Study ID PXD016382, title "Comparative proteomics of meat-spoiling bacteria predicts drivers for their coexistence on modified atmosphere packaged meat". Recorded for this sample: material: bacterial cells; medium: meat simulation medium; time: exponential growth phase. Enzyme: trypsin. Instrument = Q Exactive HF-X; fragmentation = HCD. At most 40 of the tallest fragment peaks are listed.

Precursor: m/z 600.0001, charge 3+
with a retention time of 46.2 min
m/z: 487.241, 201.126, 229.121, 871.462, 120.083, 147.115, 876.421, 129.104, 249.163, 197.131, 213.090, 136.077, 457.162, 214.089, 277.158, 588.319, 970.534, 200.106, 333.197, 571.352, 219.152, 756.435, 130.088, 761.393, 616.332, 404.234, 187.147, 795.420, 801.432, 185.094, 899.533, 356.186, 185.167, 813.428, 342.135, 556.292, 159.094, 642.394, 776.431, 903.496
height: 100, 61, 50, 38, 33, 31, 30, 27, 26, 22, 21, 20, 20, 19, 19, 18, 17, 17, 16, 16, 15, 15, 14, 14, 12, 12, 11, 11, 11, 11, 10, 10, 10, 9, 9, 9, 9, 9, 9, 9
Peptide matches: {"RANVDVASLANVADVQR": "90%"}
Modifications: none; Theoretical neutral mass: 1796.9493 Da; Share of listed intensity explained: 7%
Annotation: 556.29 b5 | 588.32 y5 | 795.42 b8-H2O | 801.43 y7 | 813.43 b8